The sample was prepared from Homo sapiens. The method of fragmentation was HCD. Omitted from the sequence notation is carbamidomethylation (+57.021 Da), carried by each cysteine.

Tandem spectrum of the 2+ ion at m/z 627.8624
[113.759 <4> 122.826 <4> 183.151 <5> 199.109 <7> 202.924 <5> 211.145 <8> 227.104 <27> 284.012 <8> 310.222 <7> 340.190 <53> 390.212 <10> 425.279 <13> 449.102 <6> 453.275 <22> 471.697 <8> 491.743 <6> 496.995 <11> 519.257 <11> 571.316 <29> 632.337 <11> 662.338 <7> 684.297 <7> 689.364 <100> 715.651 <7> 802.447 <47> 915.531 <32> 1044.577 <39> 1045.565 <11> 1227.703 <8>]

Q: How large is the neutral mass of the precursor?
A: By the relation M = (m/z − 1.00728) × 2, M is 1253.710 Da.

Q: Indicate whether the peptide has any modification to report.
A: No, none to report.

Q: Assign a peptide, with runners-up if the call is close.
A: LPELLGLEAGSR (confidence 0.99)

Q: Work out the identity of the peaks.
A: {"a2": 183.151, "internal PE-CO": 199.109, "b2": 211.145, "internal PE": 227.104, "b3": 340.190, "y4": 390.212, "a4": 425.279, "b4": 453.275, "y5": 519.257, "y11(2+)": 571.316, "y6": 632.337, "y7": 689.364, "y8": 802.447, "y9": 915.531, "y10": 1044.577}

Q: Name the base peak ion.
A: The m/z 689.364 peak is y7, meaning the last 7 residues (GLEAGSR), charge 1+.